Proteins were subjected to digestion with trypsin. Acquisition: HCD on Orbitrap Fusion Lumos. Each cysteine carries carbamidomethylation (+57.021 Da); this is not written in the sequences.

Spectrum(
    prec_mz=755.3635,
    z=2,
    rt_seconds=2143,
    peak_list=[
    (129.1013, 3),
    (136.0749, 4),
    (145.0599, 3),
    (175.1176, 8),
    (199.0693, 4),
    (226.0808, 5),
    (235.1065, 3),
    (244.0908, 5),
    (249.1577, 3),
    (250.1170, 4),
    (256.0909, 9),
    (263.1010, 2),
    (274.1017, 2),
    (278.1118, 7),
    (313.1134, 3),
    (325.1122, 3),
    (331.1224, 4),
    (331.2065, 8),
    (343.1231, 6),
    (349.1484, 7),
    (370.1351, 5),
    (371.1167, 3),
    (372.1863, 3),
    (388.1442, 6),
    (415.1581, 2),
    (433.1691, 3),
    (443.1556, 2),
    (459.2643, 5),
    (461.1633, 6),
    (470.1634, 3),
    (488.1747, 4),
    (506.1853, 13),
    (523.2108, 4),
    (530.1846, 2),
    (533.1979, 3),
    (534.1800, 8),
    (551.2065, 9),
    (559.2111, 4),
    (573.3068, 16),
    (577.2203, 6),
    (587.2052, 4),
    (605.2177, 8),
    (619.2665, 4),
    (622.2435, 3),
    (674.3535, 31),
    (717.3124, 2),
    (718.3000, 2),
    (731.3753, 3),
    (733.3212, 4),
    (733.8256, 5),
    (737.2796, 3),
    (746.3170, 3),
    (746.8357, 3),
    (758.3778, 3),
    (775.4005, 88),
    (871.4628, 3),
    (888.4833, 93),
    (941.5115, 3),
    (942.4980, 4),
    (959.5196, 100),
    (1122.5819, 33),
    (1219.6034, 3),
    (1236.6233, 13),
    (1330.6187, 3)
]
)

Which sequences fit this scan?
- GSENYALTTNQGVR (prob. 0.99)

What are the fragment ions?
136.0749 (Y immonium), 145.0599 (b2), 175.1176 (y1), 226.0808 (internal EN-H2O), 235.1065 (internal YA), 244.0908 (internal EN), 250.1170 (internal NY-CO), 256.0909 (b3-H2O), 274.1017 (b3), 278.1118 (internal NY), 313.1134 (internal SEN-H2O), 331.1224 (internal SEN), 331.2065 (y3), 349.1484 (internal NYA), 370.1351 (b4-H2O), 371.1167 (b4-NH3), 388.1442 (b4), 459.2643 (y4), 523.2108 (a5), 533.1979 (b5-H2O), 534.1800 (b5-NH3), 551.2065 (b5), 573.3068 (y5), 605.2177 (b6-NH3), 622.2435 (b6), 674.3535 (y6), 717.3124 (b7-H2O), 718.3000 (b7-NH3), 758.3778 (y7-NH3), 775.4005 (y7), 871.4628 (y8-NH3), 888.4833 (y8), 941.5115 (y9-H2O), 942.4980 (y9-NH3), 959.5196 (y9), 1122.5819 (y10), 1219.6034 (y11-NH3), 1236.6233 (y11)

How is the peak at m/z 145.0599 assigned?
The ion b2 gives the peak at m/z 145.0599; it corresponds to the first 2 residues (GS), charge 1+.

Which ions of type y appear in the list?
y1, y3, y4, y5, y6, y7, y8, y9, y10 and y11.